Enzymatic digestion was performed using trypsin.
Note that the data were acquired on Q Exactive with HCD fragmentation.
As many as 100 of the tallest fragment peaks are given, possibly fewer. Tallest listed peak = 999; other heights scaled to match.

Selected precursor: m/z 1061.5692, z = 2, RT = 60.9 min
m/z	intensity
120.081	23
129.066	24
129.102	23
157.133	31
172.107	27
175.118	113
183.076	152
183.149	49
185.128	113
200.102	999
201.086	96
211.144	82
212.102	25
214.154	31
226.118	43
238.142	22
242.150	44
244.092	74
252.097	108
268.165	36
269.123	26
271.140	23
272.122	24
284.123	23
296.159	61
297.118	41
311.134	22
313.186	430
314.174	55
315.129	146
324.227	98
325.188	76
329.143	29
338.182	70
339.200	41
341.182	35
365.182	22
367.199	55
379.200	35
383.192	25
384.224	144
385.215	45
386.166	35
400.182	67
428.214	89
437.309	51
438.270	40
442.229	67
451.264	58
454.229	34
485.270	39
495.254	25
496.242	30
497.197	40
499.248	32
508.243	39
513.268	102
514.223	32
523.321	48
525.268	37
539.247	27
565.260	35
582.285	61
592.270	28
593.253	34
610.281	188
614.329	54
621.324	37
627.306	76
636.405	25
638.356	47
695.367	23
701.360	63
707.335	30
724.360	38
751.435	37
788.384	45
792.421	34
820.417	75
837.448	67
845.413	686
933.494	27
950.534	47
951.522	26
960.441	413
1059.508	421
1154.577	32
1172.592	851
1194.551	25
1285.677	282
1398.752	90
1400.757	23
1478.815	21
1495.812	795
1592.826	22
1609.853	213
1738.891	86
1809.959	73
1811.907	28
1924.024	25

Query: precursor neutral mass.
The value is 2121.124 Da, the product of (m/z − 1.00728) and 2.

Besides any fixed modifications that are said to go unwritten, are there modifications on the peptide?
The answer is no.

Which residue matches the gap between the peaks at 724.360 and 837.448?
Gap: 113.088 | Match: leucine or isoleucine (L/I) | Residue mass: 113.084

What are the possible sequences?
AQIAENPLILVDGSSYLYR
Estimated confidence: high

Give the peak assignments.
internal IA-28 (157.133) | a2 (172.107) | y1 (175.118) | b2-17 (183.076) | internal PL-28 (183.149) | internal IA (185.128) | b2 (200.102) | internal AE (201.086) | internal PL (211.144) | internal NP (212.102) | internal QI-28 (214.154) | internal QI (242.150) | internal EN (244.092) | internal VDG (272.122) | b3-17 (296.159) | internal AEN-18 (297.118) | b3 (313.186) | internal AEN (315.129) | internal PLI (324.227) | internal NPL (325.188) | y2 (338.182) | b4-17 (367.199) | b4 (384.224) | internal IAEN (428.214) | internal PLIL (437.309) | internal NPLI (438.270) | internal QIAE (442.229) | y3 (451.264) | internal ENPL (454.229) | a5 (485.270) | b5-18 (495.254) | b5-17 (496.242) | b5 (513.268) | b6-17 (610.281) | y4 (614.329) | b6 (627.306) | y5 (701.360) | b7-17 (707.335) | b7 (724.360) | b8-17 (820.417) | b8 (837.448) | y7 (845.413) | b9-17 (933.494) | b9 (950.534) | y8 (960.441) | y9 (1059.508) | y10-18 (1154.577) | y10 (1172.592) | y11 (1285.677) | y12 (1398.752) | y13 (1495.812) | y14-17 (1592.826) | y14 (1609.853) | y15 (1738.891)

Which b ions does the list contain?
b2, b3, b4, b5, b6, b7, b8 and b9.

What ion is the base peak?
m/z 200.102 is labelled b2, which refers to the first 2 residues (AQ), charge 1+.

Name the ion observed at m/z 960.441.
It is y8 at m/z 960.441: the last 8 residues (DGSSYLYR), charge 1+.

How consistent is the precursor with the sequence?
The calculated value is m/z 1061.5626, and the resulting error is +6.2 ppm.